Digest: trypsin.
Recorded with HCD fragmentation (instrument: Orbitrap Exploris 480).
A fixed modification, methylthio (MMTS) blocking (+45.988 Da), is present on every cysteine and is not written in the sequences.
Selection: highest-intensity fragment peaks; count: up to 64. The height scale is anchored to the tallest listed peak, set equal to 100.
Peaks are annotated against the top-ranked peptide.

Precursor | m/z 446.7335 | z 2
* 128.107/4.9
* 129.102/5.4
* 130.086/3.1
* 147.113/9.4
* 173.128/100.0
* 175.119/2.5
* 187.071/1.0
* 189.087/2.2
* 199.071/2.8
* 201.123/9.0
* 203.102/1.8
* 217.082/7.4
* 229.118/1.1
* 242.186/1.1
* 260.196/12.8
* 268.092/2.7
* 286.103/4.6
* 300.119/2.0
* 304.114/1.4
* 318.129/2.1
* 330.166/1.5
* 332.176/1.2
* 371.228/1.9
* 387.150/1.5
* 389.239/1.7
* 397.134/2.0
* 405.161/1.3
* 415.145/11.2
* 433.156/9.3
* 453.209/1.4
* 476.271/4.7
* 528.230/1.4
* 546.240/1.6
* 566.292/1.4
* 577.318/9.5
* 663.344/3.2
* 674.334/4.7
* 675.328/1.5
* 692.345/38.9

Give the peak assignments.
* 147.11 = y1
* 260.20 = y2
* 389.24 = y3
* 476.27 = y4
* 577.32 = y5
* 692.35 = y6
* 201.12 = b2
* 129.10 = y1-H2O
* 130.09 = y1-NH3
* 242.19 = y2-H2O
* 371.23 = y3-H2O
* 674.33 = y6-H2O
* 173.13 = a2
* 189.09 = int. TS
* 199.07 = int. DT-H2O
* 217.08 = int. DT
* 229.12 = int. ID
* 286.10 = int. DTS-H2O
* 300.12 = int. TSE-H2O
* 304.11 = int. DTS
* 318.13 = int. TSE
* 330.17 = int. IDT
* 433.16 = int. DTSE

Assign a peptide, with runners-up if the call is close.
SIDTSEIK
Reliability: very high, 99%